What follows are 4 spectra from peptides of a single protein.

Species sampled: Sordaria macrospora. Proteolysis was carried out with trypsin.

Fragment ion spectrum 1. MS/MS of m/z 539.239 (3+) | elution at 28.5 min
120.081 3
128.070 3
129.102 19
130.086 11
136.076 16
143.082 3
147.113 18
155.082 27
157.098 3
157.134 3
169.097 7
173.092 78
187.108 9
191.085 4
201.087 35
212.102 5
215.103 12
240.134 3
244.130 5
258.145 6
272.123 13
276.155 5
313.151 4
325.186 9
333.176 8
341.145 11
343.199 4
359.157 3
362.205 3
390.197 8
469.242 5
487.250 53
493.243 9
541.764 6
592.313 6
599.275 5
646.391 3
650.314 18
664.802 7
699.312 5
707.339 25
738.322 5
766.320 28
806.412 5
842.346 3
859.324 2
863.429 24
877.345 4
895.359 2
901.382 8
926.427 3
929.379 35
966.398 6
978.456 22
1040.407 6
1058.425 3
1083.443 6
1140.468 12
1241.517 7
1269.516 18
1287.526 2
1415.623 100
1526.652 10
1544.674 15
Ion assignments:
1415.623 → y12
173.092 → a2
487.250 → y5
201.087 → b2
155.082 → int PG
129.102 → y1-18
147.113 → y1
650.314 → y6
136.076 → Imm-Y
1544.674 → y13
130.086 → y1-17
341.145 → int PGGE
1526.652 → y13-18
390.197 → y4
333.176 → y3
664.802 → y11^2
258.145 → y2-18
966.398 → b8
541.764 → y9^2
469.242 → y5-18
599.275 → y10^2
276.155 → y2
699.312 → y12-18^2
212.102 → int PGG
244.130 → y5^2
120.081 → Imm-F
926.427 → y8
Top hit: AESMDRFEYPGGEK
Reliability: 99%
Alternatives: none in contention
Apparently also in the isolation window: VDGVDVMNTK (2+), giving b2 215.103, b3 272.123, y3 362.205, y4 493.243, y5 592.313, y6 707.339, y7 806.412, y8 863.429, y9 978.456

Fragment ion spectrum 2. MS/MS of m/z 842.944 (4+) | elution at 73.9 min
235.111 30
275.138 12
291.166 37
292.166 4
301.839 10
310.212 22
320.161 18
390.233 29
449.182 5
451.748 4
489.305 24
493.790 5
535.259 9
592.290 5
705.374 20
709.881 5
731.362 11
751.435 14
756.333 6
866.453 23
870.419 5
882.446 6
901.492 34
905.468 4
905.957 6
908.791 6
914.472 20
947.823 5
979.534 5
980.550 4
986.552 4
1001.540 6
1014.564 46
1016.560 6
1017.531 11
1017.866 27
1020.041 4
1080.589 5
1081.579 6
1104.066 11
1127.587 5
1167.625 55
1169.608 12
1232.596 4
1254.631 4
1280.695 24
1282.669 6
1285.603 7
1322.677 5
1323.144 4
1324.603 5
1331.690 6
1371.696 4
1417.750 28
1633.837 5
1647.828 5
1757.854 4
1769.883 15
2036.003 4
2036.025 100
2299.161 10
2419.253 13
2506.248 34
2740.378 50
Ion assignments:
2036.025 → y18
1167.625 → y11
2740.378 → y26
291.166 → y3
2506.248 → y24
390.233 → y4
1417.750 → y13
489.305 → y5
1280.695 → y12
866.453 → y8
310.212 → int VPI
320.161 → b3
751.435 → y7
2419.253 → y23
535.259 → int PHSGGV
756.333 → int PEYTQH
979.534 → y9
1080.589 → y10
905.468 → y16^2
292.166 → a3
Top hit: YGVPIVPHSGGVGLPEYTQHLSTIDYVVVSGK
Reliability: 99%
Alternatives: none in contention

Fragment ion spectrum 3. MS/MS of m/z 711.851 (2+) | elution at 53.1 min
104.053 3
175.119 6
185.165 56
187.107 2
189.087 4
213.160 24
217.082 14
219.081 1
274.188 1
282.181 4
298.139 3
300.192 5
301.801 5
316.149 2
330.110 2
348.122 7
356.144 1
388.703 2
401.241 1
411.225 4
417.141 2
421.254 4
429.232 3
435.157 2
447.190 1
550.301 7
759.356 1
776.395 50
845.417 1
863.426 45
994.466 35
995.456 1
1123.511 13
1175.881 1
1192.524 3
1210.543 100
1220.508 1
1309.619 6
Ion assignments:
1210.543 → y10
185.165 → a2
776.395 → y6
863.426 → y7
994.466 → y8
213.160 → b2
217.082 → int SE
1123.511 → y9
348.122 → int SEM
550.301 → y4
1309.619 → y11
175.119 → y1
300.192 → b3
189.087 → int SE-28
411.225 → b4-18
421.254 → y3
282.181 → b3-18
429.232 → b4
104.053 → Imm-M
1192.524 → y10-18
298.139 → int VSE-18
187.107 → int VS
316.149 → int VSE
435.157 → int SEMS
388.703 → y6^2
330.110 → int SEM-18
447.190 → int VSEM
219.081 → int MS
845.417 → y7-18
356.144 → int PEE
274.188 → y2
401.241 → a4
Top hit: IVSEMSPEEFVR
Reliability: 99%
Alternatives: none in contention

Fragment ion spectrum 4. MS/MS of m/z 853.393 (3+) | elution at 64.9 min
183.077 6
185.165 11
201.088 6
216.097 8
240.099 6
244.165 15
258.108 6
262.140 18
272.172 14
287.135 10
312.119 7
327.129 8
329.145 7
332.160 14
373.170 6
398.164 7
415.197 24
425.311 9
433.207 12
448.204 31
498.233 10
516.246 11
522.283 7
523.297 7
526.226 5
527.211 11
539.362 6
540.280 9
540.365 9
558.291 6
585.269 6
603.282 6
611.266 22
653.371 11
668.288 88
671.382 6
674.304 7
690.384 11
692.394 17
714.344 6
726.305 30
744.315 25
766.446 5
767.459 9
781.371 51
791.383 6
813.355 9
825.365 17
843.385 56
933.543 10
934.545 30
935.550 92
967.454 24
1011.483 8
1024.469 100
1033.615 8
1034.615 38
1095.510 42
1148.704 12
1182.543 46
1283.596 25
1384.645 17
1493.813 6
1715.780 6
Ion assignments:
1024.469 → y9
668.288 → y6
843.385 → b8
781.371 → y7
1182.543 → y11
1095.510 → y10
448.204 → y4
726.305 → b7-18
1283.596 → y12
744.315 → b7
415.197 → int QSQA
967.454 → y8
611.266 → y5
262.140 → y2
1384.645 → y13
332.160 → int PAY
433.207 → int PAYT
527.211 → b5-18
287.135 → int SQA
1011.483 → b10
216.097 → int QS
329.145 → int AEQ
312.119 → b3-18
201.088 → b2
258.108 → int EQ
240.099 → int EQ-18
183.077 → b2-18
373.170 → y3-18
1715.780 → y16
Top hit: EAEQSQAVPAYTTSAGWLGYGEDK
Reliability: 99%
Alternatives: none in contention

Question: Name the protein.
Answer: Mandelate racemase/muconate lactonizing enzyme C-terminal domain-containing protein (SMACR_03881, A0A8S8ZP60).

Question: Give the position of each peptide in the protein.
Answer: IVSEMSPEEFVR (138-149), EAEQSQAVPAYTTSAGWLGYGEDK (182-205), YGVPIVPHSGGVGLPEYTQHLSTIDYVVVSGK (352-383), AESMDRFEYPGGEK (422-435).

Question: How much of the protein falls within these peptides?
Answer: 82 of 452 residues, which is 18%.